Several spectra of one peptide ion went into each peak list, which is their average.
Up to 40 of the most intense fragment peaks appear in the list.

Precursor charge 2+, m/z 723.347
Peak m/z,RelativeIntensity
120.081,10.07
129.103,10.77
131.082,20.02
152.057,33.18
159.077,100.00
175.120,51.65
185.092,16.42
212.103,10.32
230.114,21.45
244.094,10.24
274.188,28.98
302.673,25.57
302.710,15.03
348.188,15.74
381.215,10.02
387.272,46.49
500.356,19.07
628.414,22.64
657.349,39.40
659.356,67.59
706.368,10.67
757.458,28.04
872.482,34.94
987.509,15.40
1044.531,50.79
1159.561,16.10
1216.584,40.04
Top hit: TGAGDGDDEQIIVR [0.99]
Mods: none | Share of listed intensity explained: 67%
Matched peaks: 131.082 (a2), 159.077 (b2), 175.120 (y1), 212.103 (b3-H2O), 230.114 (b3), 244.094 (internal-AGD), 274.188 (y2), 387.272 (y3), 500.356 (y4), 628.414 (y5), 757.458 (y6), 872.482 (y7), 987.509 (y8), 1044.531 (y9), 1159.561 (y10), 1216.584 (y11)

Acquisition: Sample: Escherichia coli. Fragmentation was carried out by HCD.